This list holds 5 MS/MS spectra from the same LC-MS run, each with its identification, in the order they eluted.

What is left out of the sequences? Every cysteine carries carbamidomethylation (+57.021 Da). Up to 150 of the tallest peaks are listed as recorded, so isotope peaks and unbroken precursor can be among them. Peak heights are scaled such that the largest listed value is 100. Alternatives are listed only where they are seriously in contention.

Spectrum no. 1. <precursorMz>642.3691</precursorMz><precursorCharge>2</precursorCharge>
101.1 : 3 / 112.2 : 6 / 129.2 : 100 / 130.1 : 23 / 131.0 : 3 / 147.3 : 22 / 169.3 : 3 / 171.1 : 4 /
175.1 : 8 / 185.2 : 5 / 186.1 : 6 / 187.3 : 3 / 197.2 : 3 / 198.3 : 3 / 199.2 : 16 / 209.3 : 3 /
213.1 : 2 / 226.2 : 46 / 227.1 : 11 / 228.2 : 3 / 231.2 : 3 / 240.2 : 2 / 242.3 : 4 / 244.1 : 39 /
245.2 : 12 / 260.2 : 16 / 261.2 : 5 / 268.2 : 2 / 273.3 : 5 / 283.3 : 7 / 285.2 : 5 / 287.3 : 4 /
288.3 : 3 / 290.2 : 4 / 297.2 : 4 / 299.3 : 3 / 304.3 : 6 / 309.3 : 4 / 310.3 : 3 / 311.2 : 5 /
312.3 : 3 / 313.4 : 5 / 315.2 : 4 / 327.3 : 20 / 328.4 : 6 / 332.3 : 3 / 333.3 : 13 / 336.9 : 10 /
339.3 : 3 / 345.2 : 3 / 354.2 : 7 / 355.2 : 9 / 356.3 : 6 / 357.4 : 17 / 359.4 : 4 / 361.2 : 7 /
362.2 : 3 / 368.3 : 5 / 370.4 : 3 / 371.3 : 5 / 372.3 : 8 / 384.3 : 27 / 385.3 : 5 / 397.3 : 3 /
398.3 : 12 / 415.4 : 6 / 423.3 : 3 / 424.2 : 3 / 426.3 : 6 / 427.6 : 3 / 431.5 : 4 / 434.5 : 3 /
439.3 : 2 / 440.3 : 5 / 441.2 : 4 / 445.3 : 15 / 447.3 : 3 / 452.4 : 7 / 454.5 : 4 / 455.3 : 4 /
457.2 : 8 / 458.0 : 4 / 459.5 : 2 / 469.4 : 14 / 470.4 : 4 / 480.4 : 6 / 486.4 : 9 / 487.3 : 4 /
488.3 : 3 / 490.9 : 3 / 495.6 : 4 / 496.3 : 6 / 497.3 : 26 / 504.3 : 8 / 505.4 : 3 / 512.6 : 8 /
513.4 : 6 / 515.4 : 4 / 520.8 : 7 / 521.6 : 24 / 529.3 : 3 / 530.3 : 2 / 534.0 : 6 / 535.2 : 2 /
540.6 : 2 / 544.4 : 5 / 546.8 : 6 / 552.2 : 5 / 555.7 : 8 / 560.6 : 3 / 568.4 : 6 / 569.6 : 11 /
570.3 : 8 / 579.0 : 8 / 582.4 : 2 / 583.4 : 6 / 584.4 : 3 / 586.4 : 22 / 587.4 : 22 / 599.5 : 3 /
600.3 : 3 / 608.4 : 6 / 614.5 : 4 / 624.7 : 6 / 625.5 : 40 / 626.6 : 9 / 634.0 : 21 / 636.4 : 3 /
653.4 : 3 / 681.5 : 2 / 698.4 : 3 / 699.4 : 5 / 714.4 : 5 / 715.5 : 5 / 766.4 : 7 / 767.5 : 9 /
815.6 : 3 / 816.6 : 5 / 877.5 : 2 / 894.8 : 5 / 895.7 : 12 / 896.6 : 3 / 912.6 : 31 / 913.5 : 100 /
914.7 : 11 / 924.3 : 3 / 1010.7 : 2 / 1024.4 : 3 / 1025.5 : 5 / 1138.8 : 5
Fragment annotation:
147.3,y(1) +K
260.2,y(2) +I
361.2,y(3) +T
586.4,y(5) +PQ
815.6,y(7) +TK
912.6,y(8) +P
457.2,y(8) 2+
129.2,b(2) +GA
244.1,b(3) +D
372.3,b(4) +K
469.4,b(5) +P
570.3,b(6) +T
698.4,b(7) +K
398.3,b(8) 2+ +P
226.2,b(3)-H2O
354.2,b(4)-H2O
355.2,b(4)-NH3
452.4,b(5)-NH3
101.1,a(2)
767.5,a(8)
895.7,y(8)-NH3 or a(9)
362.2,y(3) iso1
470.4,b(5) iso1
Candidate peptides:
- GADKPTKPQTIK, probability 0.99

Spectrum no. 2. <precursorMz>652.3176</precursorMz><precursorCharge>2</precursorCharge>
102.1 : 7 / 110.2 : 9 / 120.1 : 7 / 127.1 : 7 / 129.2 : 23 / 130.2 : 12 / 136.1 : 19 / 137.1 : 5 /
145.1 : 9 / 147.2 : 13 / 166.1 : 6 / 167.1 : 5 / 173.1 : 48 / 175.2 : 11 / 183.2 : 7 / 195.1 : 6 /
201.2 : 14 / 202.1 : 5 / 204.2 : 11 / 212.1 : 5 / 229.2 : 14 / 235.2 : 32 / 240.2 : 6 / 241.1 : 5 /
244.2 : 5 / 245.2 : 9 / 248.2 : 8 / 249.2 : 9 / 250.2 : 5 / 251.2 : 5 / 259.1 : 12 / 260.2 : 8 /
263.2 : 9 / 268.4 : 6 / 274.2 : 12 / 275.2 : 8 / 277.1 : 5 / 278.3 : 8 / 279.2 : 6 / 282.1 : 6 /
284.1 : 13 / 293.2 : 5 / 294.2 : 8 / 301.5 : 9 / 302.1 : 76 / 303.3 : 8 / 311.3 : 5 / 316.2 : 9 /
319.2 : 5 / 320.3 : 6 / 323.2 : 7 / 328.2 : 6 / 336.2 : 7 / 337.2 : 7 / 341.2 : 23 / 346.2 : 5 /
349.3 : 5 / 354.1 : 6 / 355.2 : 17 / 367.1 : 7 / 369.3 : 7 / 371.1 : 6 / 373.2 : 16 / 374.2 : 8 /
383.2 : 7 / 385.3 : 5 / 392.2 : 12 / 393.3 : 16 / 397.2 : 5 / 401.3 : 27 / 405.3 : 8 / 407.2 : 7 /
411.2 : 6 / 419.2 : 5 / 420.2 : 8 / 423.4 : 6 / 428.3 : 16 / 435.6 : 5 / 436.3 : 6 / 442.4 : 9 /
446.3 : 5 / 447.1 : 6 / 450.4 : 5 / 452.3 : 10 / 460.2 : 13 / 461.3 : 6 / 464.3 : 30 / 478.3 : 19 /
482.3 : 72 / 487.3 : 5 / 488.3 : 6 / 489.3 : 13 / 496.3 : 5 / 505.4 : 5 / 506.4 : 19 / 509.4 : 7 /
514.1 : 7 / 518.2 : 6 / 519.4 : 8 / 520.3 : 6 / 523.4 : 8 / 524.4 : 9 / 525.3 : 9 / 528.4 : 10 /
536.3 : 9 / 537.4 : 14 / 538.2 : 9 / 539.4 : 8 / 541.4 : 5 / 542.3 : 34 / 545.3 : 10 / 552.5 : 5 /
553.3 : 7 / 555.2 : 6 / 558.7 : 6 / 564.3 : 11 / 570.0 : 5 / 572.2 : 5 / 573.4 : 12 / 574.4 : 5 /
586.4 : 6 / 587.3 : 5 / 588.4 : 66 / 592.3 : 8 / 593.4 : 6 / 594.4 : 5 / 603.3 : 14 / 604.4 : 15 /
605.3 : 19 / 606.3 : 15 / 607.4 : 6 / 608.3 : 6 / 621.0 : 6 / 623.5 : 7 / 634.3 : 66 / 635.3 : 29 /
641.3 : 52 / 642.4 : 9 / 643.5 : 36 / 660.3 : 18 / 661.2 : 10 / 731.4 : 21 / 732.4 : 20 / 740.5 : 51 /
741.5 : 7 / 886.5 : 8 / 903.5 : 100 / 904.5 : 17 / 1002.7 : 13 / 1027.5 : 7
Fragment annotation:
147.2,y(1) +K
204.2,y(2) +G
341.2,y(3) +H
428.3,y(4) +S
542.3,y(5) +N
641.3,y(6) +V
740.5,y(7) +V
903.5,y(8) +Y
452.3,y(8) 2+
1002.7,y(9) +V
173.1,b(2) +GD
302.1,b(3) +E
401.3,b(4) +V
564.3,b(5) +Y
129.2,y(1)-H2O
323.2,y(3)-H2O
886.5,y(8)-NH3
284.1,b(3)-H2O
383.2,b(4)-H2O
145.1,a(2)
274.2,a(3)
373.2,a(4)
536.3,a(5)
643.5,precursor-H2O 2+
110.2,H immonium
136.1,Y immonium
642.4,y(6) iso1
741.5,y(7) iso1
904.5,y(8) iso1
Candidate peptides:
- GDEVYVVNSHGK, probability 0.99

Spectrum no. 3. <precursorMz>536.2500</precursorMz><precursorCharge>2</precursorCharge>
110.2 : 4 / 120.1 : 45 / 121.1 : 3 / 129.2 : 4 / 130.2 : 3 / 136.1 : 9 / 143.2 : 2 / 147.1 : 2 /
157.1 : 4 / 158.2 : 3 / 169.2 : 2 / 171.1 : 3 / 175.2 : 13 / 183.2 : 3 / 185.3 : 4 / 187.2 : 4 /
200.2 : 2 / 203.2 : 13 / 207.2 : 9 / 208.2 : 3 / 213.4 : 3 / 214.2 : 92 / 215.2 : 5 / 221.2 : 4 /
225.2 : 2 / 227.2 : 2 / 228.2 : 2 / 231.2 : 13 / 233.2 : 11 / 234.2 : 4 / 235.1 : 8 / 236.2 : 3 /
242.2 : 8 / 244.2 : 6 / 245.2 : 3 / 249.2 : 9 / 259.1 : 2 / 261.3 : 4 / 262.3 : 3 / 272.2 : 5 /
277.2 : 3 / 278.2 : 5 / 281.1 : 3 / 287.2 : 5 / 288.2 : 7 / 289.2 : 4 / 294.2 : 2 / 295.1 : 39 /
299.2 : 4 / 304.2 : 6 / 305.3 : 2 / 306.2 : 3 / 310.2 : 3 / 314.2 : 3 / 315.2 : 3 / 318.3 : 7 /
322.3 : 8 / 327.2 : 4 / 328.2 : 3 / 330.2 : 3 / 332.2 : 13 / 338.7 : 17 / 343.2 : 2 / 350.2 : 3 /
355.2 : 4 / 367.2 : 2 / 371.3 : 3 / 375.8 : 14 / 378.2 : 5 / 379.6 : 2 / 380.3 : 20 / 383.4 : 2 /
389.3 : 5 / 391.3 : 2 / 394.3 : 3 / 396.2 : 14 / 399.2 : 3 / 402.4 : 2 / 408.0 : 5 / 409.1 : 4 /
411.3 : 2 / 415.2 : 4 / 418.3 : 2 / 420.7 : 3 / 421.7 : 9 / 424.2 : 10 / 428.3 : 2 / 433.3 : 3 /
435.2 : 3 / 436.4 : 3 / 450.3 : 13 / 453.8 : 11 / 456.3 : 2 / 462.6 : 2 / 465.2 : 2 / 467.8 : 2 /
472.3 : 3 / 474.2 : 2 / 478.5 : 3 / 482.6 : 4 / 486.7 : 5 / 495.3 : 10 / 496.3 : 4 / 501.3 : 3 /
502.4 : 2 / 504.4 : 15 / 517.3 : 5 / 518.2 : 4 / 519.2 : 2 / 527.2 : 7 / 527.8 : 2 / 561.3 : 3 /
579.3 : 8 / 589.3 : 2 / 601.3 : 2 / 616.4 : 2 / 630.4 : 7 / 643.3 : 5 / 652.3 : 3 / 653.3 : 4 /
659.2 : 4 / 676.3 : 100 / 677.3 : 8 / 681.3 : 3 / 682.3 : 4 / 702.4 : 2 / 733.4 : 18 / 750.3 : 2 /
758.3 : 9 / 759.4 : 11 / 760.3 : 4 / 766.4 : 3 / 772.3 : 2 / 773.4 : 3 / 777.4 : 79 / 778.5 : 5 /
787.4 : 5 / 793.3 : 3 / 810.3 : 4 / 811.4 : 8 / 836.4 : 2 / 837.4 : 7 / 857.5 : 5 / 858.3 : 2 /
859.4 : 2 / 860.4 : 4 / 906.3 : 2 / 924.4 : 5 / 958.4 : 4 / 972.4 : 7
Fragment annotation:
175.2,y(1) +R
322.3,y(2) +F
450.3,y(3) +Q
676.3,y(5) +PE
338.7,y(5) 2+
777.4,y(6) +T
295.1,b(2) +FM[Oxidation]
396.2,b(3) +T
750.3,b(6) +PEQ
561.3,y(4)-H2O
759.4,y(6)-H2O
380.3,y(6)-H2O 2+
453.8,y(7)-H2O 2+
378.2,b(3)-H2O
733.4,b(6)-NH3
677.3,y(5) iso1
778.5,y(6) iso1
Candidate peptides:
- FM[Oxidation]TPEQFR, probability 0.99

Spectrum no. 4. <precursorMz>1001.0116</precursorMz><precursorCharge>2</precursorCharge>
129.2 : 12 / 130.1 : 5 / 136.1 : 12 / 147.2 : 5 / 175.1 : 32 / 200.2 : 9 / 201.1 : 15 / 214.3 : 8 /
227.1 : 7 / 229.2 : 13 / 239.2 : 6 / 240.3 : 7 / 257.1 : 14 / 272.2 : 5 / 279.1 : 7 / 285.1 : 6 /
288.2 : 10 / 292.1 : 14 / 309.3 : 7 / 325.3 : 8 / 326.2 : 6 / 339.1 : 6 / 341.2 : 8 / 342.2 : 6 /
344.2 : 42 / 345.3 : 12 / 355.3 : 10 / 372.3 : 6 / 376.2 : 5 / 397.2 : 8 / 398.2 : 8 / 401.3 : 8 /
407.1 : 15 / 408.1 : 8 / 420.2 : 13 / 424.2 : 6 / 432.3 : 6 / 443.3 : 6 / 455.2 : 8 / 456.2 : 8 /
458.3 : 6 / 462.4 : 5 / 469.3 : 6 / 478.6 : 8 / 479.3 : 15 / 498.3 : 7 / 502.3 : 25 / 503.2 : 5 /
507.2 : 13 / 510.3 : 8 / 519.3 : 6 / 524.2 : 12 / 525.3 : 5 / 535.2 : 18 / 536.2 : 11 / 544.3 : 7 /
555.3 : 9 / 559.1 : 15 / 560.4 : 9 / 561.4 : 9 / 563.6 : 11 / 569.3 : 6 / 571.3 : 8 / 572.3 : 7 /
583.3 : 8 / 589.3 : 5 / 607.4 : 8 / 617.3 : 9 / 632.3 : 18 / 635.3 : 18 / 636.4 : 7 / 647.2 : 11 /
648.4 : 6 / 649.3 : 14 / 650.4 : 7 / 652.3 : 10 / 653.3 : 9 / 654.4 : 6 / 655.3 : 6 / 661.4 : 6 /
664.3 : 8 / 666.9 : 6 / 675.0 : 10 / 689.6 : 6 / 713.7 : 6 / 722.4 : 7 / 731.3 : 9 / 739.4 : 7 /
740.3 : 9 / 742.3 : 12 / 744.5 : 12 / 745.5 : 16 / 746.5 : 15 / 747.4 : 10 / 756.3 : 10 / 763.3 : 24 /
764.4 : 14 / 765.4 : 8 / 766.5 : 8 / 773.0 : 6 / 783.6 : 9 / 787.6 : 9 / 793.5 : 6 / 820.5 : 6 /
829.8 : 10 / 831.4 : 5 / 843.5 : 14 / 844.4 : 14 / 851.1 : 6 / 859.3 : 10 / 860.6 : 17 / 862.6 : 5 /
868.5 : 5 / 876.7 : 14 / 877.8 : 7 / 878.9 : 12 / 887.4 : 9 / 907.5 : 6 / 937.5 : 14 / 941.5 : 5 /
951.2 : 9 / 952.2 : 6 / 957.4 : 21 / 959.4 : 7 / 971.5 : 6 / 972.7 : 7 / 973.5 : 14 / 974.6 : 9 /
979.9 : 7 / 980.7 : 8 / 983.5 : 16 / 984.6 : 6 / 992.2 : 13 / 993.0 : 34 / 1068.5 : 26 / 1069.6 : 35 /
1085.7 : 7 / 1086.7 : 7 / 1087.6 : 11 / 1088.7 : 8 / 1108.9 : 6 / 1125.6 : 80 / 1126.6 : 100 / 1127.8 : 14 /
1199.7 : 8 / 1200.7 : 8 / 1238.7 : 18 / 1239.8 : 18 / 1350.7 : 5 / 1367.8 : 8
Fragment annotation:
175.1,y(1) +R
288.2,y(2) +L
401.3,y(3) +L
502.3,y(4) +T
649.3,y(5) +F
843.5,y(7) +GH
971.5,y(8) +Q
1068.5,y(9) +P
1125.6,y(10) +G
1238.7,y(11) +I
229.2,b(2) +VE
344.2,b(3) +D
507.2,b(4) +Y
635.3,b(5) +Q
763.3,b(6) +Q
632.3,y(5)-NH3
617.3,b(5)-H2O
859.3,b(7)-NH3
201.1,a(2)
479.3,a(4)
992.2,precursor-H2O 2+
993.0,precursor-NH3 2+
136.1,Y immonium
503.2,y(4) iso1
636.4,b(5) iso1
650.4,y(5) iso1
764.4,b(6) iso1
Candidate peptides:
- VEDYQQIGPQGHFTLLR, probability 0.99

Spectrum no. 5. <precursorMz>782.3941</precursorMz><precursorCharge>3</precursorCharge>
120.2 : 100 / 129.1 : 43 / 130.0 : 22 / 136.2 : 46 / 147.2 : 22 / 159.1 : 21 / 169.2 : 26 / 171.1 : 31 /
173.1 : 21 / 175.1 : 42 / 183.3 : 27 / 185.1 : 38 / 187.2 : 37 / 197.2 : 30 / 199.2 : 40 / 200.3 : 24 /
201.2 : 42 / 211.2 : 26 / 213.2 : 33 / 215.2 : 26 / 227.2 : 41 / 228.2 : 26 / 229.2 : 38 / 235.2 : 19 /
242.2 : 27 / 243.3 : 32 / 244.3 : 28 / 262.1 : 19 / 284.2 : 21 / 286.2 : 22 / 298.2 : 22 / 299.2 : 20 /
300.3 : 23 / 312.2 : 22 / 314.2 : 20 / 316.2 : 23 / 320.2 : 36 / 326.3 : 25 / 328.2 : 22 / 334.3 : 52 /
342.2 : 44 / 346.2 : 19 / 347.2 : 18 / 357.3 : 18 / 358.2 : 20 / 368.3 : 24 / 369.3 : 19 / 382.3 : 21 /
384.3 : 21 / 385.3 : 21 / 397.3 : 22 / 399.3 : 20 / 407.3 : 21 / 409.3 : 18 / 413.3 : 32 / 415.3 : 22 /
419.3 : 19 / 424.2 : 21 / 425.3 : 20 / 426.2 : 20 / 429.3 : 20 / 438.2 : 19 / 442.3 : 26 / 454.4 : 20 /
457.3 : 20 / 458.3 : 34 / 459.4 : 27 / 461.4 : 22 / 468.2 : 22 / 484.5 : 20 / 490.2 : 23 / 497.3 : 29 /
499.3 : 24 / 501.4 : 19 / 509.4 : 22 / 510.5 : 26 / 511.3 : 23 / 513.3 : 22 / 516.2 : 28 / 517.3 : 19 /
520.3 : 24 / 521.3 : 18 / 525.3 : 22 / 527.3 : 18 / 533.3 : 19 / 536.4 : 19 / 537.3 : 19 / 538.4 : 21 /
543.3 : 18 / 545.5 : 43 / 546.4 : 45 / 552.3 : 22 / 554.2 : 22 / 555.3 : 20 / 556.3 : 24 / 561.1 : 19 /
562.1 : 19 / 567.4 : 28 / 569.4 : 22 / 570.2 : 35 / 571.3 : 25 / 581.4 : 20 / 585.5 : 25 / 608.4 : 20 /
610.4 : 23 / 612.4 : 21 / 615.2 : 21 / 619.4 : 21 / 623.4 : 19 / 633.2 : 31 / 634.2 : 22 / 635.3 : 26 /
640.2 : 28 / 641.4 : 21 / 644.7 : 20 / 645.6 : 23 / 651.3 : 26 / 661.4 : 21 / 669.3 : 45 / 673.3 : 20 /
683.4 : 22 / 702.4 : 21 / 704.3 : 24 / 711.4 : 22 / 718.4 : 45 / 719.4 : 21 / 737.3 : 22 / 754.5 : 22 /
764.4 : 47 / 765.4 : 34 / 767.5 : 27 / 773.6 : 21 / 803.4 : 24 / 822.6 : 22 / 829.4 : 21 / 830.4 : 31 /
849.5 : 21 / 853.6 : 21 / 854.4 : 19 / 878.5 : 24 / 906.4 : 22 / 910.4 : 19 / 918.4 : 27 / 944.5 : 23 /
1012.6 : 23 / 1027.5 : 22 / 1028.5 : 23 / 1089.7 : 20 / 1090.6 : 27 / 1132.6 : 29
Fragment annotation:
147.2,y(1) +K
358.2,y(3) +NP
429.3,y(4) +A
633.2,y(6) +GM[Oxidation]
704.3,y(7) +A
803.4,y(8) +V
918.4,y(9) +D
623.4,b(5)
849.5,b(7) +LL
906.4,b(8) +G
129.1,y(1)-H2O
718.4,b(6)-H2O
120.2,F immonium
719.4,b(6)-H2O iso1
Candidate peptides:
- FFLNTLLGM[Oxidation]GGFIDVAGM[Oxidation]ANPK, probability 0.90

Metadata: Species: Salmonella phage SPN3US. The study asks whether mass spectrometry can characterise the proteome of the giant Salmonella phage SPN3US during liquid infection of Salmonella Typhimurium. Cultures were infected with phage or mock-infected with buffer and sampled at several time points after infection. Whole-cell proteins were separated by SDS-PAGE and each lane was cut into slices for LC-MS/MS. Sample details: material: cells; medium: M9CA medium with glucose. Proteolytic enzyme: trypsin. The instrument was Orbitrap Fusion Lumos. Low-resolution MS/MS; allow 0.5 m/z on fragment masses.